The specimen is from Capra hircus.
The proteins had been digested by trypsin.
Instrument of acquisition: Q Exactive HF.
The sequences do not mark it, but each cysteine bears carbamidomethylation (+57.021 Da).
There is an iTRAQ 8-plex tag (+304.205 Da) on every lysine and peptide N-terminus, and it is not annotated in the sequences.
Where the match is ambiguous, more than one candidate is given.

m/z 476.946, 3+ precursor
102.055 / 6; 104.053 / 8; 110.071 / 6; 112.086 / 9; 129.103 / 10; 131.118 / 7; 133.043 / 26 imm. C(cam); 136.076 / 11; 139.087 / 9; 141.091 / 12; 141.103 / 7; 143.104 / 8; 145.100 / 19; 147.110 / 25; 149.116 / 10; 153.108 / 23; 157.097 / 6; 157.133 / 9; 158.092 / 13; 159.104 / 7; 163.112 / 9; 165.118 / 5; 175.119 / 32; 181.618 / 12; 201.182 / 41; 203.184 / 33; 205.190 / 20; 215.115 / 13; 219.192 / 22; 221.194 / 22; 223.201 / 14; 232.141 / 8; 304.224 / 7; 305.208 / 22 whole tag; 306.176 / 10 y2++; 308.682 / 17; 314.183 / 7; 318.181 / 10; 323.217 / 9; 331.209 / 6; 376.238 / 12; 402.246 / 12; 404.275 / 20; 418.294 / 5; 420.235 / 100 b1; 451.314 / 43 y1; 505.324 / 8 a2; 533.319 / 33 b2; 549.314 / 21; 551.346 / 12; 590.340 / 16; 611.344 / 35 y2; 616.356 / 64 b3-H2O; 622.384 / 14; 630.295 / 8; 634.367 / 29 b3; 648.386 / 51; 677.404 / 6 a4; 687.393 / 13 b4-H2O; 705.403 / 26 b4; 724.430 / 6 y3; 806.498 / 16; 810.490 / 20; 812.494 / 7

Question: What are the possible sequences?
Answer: DLTALCK, very high, 99%